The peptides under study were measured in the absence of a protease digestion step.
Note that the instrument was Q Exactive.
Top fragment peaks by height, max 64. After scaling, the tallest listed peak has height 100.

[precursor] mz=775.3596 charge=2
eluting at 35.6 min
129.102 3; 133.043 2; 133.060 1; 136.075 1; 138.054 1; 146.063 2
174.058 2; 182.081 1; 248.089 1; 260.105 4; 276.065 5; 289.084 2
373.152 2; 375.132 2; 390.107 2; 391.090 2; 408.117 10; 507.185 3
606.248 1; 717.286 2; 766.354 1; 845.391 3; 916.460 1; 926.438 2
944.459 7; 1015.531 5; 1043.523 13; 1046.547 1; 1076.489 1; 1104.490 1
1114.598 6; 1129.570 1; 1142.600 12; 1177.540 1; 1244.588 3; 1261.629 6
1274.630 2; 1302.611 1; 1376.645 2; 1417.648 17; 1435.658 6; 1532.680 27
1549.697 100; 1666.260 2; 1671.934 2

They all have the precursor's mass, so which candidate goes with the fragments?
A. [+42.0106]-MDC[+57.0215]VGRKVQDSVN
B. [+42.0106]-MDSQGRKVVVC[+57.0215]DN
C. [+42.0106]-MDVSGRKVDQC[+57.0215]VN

Candidate B.

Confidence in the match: very high
Peak assignments:
imm. C(cam): 133.043
y1+: 133.060
a1+: 146.063
b1+: 174.058
y2+: 248.089
b2+: 289.084
int VC[+57.0215]D: 375.132
y3-H2O+: 390.107
y3-NH3+: 391.090
y3+: 408.117
y4+: 507.185
y5+: 606.248
b6+: 717.286
precursor-H2O++: 766.354
b7+: 845.391
a8+: 916.460
b8-H2O+: 926.438
b8+: 944.459
a9+: 1015.531
b9+: 1043.523
y9+: 1046.547
a10+: 1114.598
b10+: 1142.600
y11-NH3+: 1244.588
y11+: 1261.629
a11+: 1274.630
b11+: 1302.611
y12+: 1376.645
b12+: 1417.648
precursor+: 1549.697